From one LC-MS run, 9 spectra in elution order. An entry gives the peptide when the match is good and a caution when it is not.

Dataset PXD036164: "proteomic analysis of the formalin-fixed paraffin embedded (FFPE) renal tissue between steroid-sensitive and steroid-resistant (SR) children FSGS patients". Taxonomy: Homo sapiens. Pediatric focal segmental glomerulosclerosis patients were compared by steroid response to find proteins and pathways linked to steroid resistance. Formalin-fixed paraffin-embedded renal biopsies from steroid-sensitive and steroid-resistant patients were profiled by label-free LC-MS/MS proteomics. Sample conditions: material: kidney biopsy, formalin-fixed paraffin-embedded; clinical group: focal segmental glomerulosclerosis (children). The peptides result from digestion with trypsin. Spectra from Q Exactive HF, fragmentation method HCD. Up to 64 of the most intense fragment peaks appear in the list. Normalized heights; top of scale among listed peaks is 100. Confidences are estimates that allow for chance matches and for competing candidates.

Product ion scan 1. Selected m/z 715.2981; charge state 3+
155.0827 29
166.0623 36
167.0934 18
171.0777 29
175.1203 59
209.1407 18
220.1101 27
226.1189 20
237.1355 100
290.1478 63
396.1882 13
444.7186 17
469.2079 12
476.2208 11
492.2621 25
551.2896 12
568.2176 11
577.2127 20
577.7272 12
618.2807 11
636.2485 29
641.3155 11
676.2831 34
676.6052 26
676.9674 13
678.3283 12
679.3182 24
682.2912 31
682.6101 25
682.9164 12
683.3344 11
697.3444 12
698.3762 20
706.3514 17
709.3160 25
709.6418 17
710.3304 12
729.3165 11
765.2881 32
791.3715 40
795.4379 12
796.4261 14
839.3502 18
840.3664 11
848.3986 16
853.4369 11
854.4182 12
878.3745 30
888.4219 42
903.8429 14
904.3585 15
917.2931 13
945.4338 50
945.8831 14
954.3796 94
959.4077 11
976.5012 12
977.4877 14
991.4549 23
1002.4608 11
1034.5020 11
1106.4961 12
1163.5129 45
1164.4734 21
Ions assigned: no ion series assigned
Hits: no confident match

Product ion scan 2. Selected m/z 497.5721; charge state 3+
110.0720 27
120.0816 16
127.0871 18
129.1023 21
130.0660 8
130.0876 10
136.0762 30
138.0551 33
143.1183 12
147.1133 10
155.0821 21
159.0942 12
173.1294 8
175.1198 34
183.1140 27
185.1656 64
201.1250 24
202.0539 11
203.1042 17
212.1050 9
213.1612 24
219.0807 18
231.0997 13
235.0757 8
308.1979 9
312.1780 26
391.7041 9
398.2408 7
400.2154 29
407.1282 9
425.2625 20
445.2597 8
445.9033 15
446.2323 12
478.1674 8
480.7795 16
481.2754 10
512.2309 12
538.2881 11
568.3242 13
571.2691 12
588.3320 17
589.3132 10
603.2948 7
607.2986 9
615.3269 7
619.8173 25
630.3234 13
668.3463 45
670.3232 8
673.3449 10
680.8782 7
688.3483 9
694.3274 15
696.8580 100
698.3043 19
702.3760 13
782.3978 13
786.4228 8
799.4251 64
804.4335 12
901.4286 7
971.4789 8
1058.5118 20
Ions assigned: no ion series assigned
Hits: no confident match

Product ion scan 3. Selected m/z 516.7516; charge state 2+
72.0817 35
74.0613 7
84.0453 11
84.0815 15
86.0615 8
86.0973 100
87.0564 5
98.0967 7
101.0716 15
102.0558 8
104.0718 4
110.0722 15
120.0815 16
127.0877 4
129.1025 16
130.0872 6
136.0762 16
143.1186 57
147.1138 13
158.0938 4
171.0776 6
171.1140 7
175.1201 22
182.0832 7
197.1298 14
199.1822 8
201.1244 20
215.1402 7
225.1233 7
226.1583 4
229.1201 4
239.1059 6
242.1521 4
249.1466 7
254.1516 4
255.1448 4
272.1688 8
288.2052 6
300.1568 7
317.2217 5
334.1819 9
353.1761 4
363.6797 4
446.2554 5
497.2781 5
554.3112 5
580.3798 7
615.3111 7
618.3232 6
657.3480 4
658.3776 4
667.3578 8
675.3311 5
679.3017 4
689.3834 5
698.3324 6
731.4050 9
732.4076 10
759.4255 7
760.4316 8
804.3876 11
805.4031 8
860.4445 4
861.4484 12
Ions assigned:
  84.05 imm. E-H2O
  86.10 imm. L/I
  102.06 imm. E
  158.09 y_1-NH3
  175.12 y_1
  201.12 a_2
  229.12 b_2
  675.33 y_5
  804.39 y_6
Hits:
1. DLEEELER, less likely, 25%

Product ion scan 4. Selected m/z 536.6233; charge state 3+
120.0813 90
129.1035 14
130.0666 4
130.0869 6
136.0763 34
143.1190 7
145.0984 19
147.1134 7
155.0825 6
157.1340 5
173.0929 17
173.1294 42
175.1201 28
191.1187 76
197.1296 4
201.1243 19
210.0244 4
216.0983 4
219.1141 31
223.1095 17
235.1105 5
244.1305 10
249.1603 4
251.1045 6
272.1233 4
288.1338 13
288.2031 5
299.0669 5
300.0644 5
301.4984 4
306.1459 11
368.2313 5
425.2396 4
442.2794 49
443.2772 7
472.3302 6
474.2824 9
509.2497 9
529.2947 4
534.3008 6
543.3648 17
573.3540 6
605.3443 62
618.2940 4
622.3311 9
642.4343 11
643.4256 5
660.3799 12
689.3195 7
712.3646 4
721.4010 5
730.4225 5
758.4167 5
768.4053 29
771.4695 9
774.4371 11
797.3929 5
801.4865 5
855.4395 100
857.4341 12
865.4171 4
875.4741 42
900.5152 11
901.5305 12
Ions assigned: no ion series assigned
Hits: unassigned
Part of the spectrum fits: AFSYYGPLR, 2+, precursor 537.28. Ions: y_1 175.12, b_2 219.11, y_2 288.20, b_3 306.15, y_4 442.28, y_5 605.34, y_6 768.41, y_7 855.44

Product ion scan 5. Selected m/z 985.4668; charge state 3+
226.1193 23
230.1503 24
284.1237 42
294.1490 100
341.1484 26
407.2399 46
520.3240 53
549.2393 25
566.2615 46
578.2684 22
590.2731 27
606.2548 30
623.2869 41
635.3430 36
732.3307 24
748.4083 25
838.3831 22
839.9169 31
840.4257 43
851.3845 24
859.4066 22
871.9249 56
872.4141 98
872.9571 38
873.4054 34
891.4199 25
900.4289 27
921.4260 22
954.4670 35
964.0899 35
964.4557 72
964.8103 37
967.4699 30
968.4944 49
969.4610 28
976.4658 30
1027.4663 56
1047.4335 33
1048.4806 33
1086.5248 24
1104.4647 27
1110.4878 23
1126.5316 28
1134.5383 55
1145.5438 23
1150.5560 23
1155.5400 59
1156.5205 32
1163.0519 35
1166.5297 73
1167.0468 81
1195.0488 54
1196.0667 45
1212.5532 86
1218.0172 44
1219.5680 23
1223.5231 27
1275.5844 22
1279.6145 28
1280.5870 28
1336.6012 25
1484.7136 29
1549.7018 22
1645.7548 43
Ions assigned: no ion series assigned
Hits: no peptide assigned

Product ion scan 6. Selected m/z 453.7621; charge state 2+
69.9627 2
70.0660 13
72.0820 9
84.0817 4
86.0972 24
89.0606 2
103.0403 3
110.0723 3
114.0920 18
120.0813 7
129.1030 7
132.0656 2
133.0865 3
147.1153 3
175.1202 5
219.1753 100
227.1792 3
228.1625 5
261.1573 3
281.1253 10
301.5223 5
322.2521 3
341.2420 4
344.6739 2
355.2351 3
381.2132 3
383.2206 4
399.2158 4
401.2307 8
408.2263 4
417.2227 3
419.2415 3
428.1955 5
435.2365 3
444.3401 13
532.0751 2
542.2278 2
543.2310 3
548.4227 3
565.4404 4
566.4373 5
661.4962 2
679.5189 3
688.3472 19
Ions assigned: no ion series assigned
Hits: not identified

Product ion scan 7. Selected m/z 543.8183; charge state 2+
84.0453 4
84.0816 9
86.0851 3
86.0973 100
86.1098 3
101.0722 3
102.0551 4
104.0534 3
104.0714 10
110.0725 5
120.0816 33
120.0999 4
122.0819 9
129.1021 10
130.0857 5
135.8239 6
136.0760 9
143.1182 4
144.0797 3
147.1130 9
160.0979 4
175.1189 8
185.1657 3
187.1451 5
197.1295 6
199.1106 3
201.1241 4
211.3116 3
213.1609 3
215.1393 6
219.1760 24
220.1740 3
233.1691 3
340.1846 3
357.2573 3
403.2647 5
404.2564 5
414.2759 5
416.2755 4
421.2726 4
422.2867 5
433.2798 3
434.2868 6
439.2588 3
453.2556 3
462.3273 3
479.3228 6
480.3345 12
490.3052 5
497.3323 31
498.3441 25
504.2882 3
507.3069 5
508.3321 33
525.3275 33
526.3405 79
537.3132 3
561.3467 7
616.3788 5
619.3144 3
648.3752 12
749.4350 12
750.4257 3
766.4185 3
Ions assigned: no ion series assigned
Hits: unidentified

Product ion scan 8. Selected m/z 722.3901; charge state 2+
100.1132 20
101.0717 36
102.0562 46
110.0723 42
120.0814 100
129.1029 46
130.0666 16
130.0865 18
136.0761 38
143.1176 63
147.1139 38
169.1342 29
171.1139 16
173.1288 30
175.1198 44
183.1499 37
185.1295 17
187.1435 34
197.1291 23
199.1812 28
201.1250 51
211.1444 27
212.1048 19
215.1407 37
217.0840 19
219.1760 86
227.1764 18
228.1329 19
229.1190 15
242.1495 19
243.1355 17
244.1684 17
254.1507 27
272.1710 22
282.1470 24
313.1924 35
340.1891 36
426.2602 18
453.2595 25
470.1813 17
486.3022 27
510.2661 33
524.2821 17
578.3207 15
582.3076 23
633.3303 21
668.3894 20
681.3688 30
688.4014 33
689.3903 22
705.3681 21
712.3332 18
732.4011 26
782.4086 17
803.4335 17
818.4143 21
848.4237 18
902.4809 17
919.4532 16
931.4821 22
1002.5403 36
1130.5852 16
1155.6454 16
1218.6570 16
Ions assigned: no ion series assigned
Hits: no confident match

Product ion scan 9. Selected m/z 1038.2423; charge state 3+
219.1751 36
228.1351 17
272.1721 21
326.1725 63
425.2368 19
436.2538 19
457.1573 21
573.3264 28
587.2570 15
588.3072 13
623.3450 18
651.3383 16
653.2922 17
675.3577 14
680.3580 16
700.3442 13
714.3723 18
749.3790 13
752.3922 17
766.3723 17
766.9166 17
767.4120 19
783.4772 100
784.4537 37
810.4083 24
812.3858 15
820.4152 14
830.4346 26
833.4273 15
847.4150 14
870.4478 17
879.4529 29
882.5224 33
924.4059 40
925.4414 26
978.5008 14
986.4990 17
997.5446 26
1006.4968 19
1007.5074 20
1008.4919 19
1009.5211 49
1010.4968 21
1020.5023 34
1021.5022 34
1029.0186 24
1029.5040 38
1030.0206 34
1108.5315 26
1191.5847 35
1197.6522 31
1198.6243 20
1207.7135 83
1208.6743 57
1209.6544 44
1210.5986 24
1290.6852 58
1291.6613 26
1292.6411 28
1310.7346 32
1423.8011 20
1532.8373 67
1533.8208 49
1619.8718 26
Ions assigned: no ion series assigned
Hits: none found